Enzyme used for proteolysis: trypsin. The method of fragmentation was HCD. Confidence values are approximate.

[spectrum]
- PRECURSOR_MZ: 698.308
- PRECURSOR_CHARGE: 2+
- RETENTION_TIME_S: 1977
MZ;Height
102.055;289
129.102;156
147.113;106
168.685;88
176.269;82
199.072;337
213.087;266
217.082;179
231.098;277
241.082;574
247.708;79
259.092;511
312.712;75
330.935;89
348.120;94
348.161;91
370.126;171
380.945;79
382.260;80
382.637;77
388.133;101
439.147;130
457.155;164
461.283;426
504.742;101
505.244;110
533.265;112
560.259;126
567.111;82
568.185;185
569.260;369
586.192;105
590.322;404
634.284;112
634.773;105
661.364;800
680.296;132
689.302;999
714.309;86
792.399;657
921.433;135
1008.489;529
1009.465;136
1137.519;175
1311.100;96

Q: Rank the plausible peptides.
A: EEESEMAEASRK (99%)

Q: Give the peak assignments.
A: 102.055 = a1; 129.102 = y1-H2O; 147.113 = y1; 199.072 = int. ES-H2O; 217.082 = int. ES; 231.098 = a2; 241.082 = b2-H2O; 259.092 = b2; 348.120 = int. SEM; 370.126 = b3-H2O; 388.133 = b3; 457.155 = b4-H2O; 461.283 = y4; 504.742 = y9++; 505.244 = y9++ isotope; 560.259 = y10-H2O++; 569.260 = y10++; 586.192 = b5-H2O; 590.322 = y5; 661.364 = y6; 689.302 = prec-H2O++; 792.399 = y7; 921.433 = y8; 1008.489 = y9; 1137.519 = y10

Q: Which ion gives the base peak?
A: m/z 689.302, ion prec-H2O++, the whole peptide after loss of water.

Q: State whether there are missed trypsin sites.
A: 1 missed, following R11.

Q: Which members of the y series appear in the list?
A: y1, y4, y5, y6, y7, y8, y9 and y10.

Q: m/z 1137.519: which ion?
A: m/z: 1137.519 | Ion: y10 | Description: the last 10 residues (ESEMAEASRK), charge 1+